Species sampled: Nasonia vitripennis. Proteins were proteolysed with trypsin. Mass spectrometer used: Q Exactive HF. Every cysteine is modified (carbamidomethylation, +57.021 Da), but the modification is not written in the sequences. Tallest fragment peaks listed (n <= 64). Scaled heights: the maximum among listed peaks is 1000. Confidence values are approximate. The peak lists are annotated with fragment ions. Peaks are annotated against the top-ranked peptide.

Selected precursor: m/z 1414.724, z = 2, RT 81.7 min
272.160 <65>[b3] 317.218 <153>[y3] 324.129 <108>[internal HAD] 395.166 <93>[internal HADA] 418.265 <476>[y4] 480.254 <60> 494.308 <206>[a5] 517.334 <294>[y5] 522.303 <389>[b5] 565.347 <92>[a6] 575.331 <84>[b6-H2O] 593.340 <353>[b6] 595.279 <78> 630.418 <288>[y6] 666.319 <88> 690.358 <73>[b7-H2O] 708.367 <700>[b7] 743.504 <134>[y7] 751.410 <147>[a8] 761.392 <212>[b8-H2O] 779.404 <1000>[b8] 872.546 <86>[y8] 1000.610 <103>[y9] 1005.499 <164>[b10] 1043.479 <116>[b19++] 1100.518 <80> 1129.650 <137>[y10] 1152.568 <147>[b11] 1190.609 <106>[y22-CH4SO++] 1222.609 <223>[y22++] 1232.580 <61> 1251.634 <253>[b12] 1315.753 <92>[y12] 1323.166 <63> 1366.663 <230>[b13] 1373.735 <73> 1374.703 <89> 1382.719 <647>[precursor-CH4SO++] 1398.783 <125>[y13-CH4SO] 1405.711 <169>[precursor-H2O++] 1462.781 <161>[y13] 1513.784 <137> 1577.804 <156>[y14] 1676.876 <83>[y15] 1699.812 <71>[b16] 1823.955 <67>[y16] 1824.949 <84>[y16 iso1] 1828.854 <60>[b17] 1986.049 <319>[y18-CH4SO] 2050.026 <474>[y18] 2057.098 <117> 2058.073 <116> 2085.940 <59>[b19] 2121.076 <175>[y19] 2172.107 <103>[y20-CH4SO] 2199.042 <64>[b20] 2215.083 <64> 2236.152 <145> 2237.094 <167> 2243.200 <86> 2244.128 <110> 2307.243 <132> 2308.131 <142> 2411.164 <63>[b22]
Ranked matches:
#1 LASIHADAPEFVDM[Oxidation]SVEQEILVTGIK	confident, 99%
Chemical formula: C125H202N30O42S | Share of listed intensity explained: 84% | Cleavages seen: 19 of 25 | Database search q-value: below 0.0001 | Organism: Nasonia vitripennis | Measured neutral mass: 2827.433 Da | Order not fixed by the main ion series: L1-S3, P9-E10, S15-V16, G24-K26